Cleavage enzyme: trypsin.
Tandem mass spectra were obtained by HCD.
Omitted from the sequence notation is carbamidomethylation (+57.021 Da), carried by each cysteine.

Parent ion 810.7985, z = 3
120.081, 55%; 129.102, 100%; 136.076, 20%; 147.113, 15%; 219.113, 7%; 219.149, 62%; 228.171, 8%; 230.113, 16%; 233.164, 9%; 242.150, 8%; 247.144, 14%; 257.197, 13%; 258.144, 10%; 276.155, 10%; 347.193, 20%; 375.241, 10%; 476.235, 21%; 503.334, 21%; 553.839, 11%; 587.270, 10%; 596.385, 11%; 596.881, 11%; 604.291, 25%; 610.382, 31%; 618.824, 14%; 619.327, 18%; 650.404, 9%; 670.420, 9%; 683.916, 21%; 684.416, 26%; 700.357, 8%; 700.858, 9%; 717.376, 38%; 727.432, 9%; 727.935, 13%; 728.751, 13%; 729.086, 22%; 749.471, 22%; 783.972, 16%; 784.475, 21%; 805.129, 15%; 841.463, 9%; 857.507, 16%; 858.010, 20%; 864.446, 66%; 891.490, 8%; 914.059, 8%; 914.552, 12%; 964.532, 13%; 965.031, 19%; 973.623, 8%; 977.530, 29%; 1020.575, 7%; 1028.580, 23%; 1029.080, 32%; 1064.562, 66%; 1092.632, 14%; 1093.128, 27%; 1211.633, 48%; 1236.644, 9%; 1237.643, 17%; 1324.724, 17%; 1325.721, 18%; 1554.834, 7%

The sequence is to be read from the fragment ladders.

Neutral mass 2429.374 Da (precursor m/z 810.7985, 3+).

y ions read from the C-terminal end; the starting point is water plus a proton (19.018):
y1 147.113: +128.095 = K
y2 276.155: +129.042 = E
y3 347.193: +71.038 = A
y4 476.235: +129.042 = E
y5 604.291: +128.056 = Q
y6 717.376: +113.085 = L/I
y7 864.446: +147.070 = F
y8 977.530: +113.084 = L/I
y9 1064.562: +87.032 = S
y10 1211.633: +147.071 = F
y11 1324.724: +113.091 = L/I
From the last y ion to the intact peptide (MH+): 1105.66 = a gap (residues unknown)

b-ion series, N-terminus onward, starting at 1.007 (a proton):
b2 247.144: +246.137 = perhaps F + V (order unknown)
b3 375.241: +128.097 = K
b4 503.334: +128.093 = K
b5 650.404: +147.070 = F
b6 749.471: +99.067 = V

Joining the ladders at b 749.471 and y 1324.724: 357.19 = a gap (residues unknown)

So far the sequence reads <gap 246.137>KKFV<gap 357.19>LFSLFLQEAEK, with masses in place of the unread parts. L is written for L/I.

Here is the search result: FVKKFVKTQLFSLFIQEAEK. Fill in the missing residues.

FV accounts for the 246.137 gap (calc. 246.137).
KTQ accounts for the 357.19 gap (calc. 357.201).
Whole peptide: calculated 2429.372 Da, measured 2429.374.

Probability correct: 99%
Explained peaks:
- 120.081: imm F
- 129.102: y1-18
- 147.113: y1
- 219.149: a2
- 228.171: internal-VK
- 230.113: internal-TQ
- 242.150: internal-QL
- 247.144: b2
- 257.197: internal-KK
- 258.144: y2-18
- 276.155: y2
- 347.193: y3
- 375.241: b3
- 476.235: y4
- 503.334: b4
- 553.839: b9(2+)
- 587.270: y5-17
- 604.291: y5
- 610.382: b10(2+)
- 650.404: b5
- 683.916: b11(2+)
- 684.416: b11(2+) 13C
- 700.357: y6-17
- 717.376: y6
- 727.432: b12(2+)
- 727.935: b12(2+) 13C
- 728.751: y18(3+)
- 729.086: y18(3+) 13C
- 749.471: b6
- 783.972: b13(2+)
- 784.475: b13(2+) 13C
- 805.129: p-17(3+)
- 841.463: y14(2+)
- 857.507: b14(2+)
- 858.010: b14(2+) 13C
- 864.446: y7
- 914.059: b15(2+)
- 914.552: b15(2+) 13C
- 964.532: y16(2+)
- 965.031: y16(2+) 13C
- 977.530: y8
- 1028.580: y17(2+)
- 1029.080: y17(2+) 13C
- 1064.562: y9
- 1092.632: y18(2+)
- 1093.128: y18(2+) 13C
- 1211.633: y10
- 1324.724: y11
- 1325.721: y11 13C